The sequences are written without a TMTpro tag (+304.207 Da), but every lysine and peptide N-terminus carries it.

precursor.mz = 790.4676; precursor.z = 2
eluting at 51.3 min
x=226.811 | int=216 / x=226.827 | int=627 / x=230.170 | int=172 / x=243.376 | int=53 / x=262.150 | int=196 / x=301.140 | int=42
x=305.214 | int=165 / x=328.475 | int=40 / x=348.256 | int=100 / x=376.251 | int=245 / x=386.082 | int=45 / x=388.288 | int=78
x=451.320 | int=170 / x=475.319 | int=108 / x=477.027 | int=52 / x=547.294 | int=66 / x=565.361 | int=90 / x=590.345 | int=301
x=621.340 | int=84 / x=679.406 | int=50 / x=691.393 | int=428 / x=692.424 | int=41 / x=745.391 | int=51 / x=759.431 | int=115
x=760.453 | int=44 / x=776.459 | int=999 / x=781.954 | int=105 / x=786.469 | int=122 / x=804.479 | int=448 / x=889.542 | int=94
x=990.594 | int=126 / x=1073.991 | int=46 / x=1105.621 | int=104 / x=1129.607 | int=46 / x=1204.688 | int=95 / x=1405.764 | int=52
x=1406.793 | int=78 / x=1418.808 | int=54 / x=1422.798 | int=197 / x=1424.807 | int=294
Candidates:
- AVDTLPNNK	99%
PTMs: only the fixed ones | Calculated monoisotopic mass: 1578.9227 Da | Precursor error: -1.3 ppm | Intensity explained: 61% | Bond coverage: 8 of 8 | Precursor neutral mass: 1578.921 Da
Matched peaks:
* 305.214 = intact tag
* 348.256 = a1
* 376.251 = b1
* 451.320 = y1
* 475.319 = b2
* 565.361 = y2
* 590.345 = b3
* 679.406 = y3
* 691.393 = b4
* 759.431 = y4-NH3
* 776.459 = y4
* 781.954 = parent-NH3²⁺
* 786.469 = b5-H2O
* 804.479 = b5
* 889.542 = y5
* 990.594 = y6
* 1105.621 = y7
* 1129.607 = b8
* 1204.688 = y8

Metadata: Digestion of the proteins employed trypsin. The instrument used was Orbitrap Fusion Lumos.